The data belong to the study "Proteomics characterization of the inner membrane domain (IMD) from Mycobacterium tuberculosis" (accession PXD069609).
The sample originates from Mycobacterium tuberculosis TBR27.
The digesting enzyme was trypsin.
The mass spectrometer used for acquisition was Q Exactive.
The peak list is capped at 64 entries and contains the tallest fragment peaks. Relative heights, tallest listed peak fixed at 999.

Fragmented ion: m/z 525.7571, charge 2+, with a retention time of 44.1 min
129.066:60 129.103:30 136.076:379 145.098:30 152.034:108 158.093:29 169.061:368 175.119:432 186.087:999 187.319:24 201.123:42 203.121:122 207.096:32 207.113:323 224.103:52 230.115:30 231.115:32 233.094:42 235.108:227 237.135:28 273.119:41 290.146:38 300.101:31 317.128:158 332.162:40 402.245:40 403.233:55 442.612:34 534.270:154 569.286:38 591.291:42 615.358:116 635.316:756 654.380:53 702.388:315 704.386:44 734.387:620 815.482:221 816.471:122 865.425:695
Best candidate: GQMVTMLDR (99%)
PTMs: none
Elemental formula: C42H75N13O14S2
Theoretical neutral mass: 1049.4998 Da
Error: -0.1 ppm
Share of listed intensity explained: 66%
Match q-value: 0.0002
Protein match: Uncharacterized protein Rv2715 (Rv2715, P9WNH3)
Position in protein: 222-230
Fragment matches: 158.093 a2 | 169.061 b2-NH3 | 175.119 y1 | 186.087 b2 | 201.123 internal-VT | 203.121 internal-MV-CO | 231.115 internal-MV | 233.094 internal-TM | 273.119 y2-NH3 | 290.146 y2 | 300.101 b3-NH3 | 317.128 b3 | 332.162 internal-MVT | 403.233 y3 | 534.270 y4 | 635.316 y5 | 734.387 y6 | 865.425 y7